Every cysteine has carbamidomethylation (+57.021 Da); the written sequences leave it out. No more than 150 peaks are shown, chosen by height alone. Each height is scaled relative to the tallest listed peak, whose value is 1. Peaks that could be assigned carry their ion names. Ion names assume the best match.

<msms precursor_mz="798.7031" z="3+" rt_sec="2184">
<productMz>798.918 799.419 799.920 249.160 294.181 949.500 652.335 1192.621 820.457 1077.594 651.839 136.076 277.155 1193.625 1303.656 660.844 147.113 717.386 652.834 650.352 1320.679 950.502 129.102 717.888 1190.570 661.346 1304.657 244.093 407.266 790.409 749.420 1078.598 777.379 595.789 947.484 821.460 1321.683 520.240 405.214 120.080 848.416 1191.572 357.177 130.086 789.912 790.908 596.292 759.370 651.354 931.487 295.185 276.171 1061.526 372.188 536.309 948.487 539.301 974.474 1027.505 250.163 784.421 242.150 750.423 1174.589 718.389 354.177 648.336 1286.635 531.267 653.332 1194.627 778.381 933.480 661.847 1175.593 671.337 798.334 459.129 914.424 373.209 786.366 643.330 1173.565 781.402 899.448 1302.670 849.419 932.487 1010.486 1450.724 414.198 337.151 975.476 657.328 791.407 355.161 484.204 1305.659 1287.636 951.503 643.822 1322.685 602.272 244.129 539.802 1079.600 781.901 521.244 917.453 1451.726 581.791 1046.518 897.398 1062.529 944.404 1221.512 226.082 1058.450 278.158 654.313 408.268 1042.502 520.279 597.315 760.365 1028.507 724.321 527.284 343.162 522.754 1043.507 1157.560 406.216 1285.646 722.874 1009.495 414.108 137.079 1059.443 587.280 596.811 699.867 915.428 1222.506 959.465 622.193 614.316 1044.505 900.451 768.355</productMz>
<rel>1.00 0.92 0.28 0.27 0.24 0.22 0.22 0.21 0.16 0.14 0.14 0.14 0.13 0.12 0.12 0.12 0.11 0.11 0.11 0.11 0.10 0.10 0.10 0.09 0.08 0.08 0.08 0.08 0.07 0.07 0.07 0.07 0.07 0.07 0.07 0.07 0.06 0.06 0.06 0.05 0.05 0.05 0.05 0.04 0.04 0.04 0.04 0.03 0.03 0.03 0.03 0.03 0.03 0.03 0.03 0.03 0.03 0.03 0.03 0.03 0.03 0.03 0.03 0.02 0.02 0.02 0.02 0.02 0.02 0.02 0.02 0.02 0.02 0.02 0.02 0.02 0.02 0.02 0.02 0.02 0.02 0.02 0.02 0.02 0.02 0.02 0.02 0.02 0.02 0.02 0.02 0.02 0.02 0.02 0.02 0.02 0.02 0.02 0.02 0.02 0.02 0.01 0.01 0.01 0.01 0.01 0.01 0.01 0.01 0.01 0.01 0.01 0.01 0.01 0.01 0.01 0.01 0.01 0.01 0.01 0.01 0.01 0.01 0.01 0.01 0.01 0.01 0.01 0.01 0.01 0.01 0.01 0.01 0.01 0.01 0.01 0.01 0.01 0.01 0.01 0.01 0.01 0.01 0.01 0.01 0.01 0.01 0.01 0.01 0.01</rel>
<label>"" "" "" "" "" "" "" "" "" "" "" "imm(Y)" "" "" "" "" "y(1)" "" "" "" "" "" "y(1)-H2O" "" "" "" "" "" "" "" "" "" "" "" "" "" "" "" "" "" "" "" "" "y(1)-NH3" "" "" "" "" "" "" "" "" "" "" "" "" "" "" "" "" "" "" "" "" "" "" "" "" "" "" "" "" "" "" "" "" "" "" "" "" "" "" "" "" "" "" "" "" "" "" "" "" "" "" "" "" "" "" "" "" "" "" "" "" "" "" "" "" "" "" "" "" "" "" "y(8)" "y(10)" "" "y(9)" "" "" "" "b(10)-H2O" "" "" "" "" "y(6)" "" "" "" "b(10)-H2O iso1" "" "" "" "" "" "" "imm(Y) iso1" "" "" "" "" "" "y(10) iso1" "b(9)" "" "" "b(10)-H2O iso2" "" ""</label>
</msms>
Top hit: M(ox)RPGLTSEATLYNGYTDTMEK
P(correct): 0.90
PTMs: oxidation on M1
Calculated mass: 2393.0879 Da
Precursor error: -0.2 ppm
Intensity explained: 6%
Bond coverage: 6 of 20
Residues whose order the peaks leave open: M1-A9, T10-L11, G14-Y15, T16-E20
Further peaks fit a co-eluting peptide: YLQDKEAVNELFK/2 at m/z 798.91, with 277.155 b(2), 294.181 y(2), 405.214 b(3), 407.266 y(3), 520.240 b(4), 536.309 y(4), 648.336 b(5), 650.352 y(5), 749.420 y(6), 777.379 b(6), 820.457 y(7), 848.416 b(7), 947.484 b(8), 949.500 y(8), 1061.526 b(9), 1077.594 y(9), 1190.570 b(10), 1192.621 y(10), 1303.656 b(11), 1320.679 y(11), 1450.724 b(12)

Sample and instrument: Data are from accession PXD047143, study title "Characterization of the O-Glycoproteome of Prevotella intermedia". Taxonomy: Prevotella intermedia ATCC 25611 = DSM 20706. Sample conditions: strain: ATCC 25611. The digesting enzyme was trypsin. The instrument was Orbitrap Fusion Lumos.